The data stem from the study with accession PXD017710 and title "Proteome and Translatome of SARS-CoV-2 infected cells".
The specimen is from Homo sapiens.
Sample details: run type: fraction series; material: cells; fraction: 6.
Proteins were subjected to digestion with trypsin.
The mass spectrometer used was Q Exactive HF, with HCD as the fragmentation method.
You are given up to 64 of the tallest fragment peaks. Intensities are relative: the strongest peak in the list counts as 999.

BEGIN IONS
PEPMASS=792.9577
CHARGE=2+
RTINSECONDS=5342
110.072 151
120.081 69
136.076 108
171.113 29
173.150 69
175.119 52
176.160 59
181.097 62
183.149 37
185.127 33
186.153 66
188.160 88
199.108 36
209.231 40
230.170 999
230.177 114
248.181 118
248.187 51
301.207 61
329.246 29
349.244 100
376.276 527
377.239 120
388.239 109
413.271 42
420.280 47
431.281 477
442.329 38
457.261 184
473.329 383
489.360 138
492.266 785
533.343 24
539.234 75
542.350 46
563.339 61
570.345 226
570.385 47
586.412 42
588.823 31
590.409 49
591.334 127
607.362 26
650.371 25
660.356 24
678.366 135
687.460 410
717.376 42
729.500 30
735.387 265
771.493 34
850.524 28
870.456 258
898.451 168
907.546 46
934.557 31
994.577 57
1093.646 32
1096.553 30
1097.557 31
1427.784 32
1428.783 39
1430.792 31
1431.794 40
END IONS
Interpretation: (+229.16)-FDVSGYPTIK(+229.16)
Estimated confidence: about even, 50%
Other contenders: (+229.16)-FDVSGYPTLK(+229.16) [about even, 50%]
Fragment assignments for the first candidate:
120.081,immonium F
136.076,immonium Y
171.113,int(PT-28)
181.097,int(PT-18)
199.108,int(PT)
230.170,cleaved tag
349.244,a1
376.276,y1
377.239,b1
489.360,y2
492.266,b2
563.339,a3
590.409,y3
591.334,b3
650.371,a4
660.356,b4-18
678.366,b4
687.460,y4
717.376,b5-18
735.387,b5
850.524,y5
870.456,a6
898.451,b6
907.546,y6
994.577,y7
1093.646,y8
1096.553,b8
1097.557,b8 iso1